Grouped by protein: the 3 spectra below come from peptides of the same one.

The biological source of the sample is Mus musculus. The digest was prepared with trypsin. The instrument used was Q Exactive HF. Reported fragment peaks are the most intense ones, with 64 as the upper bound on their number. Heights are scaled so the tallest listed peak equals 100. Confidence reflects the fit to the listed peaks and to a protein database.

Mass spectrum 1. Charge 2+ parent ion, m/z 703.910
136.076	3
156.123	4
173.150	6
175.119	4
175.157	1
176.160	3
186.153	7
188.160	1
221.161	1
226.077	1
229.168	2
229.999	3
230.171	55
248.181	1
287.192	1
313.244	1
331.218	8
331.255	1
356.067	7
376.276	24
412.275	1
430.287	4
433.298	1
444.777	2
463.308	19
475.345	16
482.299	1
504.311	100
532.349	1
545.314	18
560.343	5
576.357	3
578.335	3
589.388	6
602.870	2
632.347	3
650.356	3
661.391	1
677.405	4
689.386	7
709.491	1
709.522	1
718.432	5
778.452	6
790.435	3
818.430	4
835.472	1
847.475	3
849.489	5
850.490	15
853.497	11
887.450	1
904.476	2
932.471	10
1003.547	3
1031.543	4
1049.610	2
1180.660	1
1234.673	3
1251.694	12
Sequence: AMK[TMT6plex]EENVK[TMT6plex]
Probability: 99%
Annotation:
tag ion 230.171
y(1) 376.276
y(2) 475.345
a(3) 532.349
b(3) 560.343
y(3) 589.388
y(6)++ 602.870
a(4) 661.391
b(4) 689.386
y(4) 718.432
a(5) 790.435
b(5) 818.430
y(5) 847.475
a(6) 904.476
b(6) 932.471
a(7) 1003.547
b(7) 1031.543

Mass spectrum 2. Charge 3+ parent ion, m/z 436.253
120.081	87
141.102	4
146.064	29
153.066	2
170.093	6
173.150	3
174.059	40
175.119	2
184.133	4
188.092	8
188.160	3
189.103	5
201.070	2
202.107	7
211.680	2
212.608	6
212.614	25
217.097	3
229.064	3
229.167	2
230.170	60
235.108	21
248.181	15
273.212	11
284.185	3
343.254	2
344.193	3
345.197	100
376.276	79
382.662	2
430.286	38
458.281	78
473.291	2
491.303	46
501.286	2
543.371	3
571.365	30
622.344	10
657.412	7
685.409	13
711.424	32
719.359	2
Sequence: [TMT6plex]-DILNMDK[TMT6plex]
Probability: 99%
Annotation:
tag ion 230.170
b(1) 345.197
y(1) 376.276
a(2) 430.286
b(2) 458.281
y(2)-H2O 473.291
y(2) 491.303
a(3) 543.371
b(3) 571.365
y(3) 622.344
a(4) 657.412
b(4) 685.409
y(4)-NH3 719.359

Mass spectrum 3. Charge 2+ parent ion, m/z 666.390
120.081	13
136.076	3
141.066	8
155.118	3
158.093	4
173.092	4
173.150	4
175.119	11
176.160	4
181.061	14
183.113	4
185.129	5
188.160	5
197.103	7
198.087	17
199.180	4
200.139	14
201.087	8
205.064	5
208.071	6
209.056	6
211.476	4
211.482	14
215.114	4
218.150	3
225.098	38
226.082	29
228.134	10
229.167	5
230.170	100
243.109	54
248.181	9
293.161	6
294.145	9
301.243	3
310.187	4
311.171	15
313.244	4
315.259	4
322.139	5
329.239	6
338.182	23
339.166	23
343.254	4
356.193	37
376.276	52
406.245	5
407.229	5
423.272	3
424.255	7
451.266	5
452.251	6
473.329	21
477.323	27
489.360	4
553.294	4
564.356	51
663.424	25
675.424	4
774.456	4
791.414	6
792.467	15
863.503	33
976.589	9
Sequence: QNLIAEVSTK[TMT6plex]
Probability: 99%
Annotation:
int AE-CO 173.092
int IA 185.129
int NL-CO 200.139
int AE 201.087
a(2) 215.114
b(2)-H2O 225.098
b(2)-NH3 226.082
int NL 228.134
tag ion 230.170
b(2) 243.109
b(3)-H2O 338.182
b(3)-NH3 339.166
b(3) 356.193
y(1) 376.276
b(4)-H2O 451.266
b(4)-NH3 452.251
y(2) 477.323
y(3) 564.356
y(4) 663.424
y(5)-H2O 774.456
y(5) 792.467
y(6) 863.503
y(7) 976.589

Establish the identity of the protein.
Carbamoyl-phosphate synthase [ammonia], mitochondrial (Cps1, Q8C196).

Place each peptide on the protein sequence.
QNLIAEVSTK (198-207), AMKEENVK (451-458), DILNMDK (883-889).

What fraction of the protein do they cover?
2%, that is 25 of 1500 residues.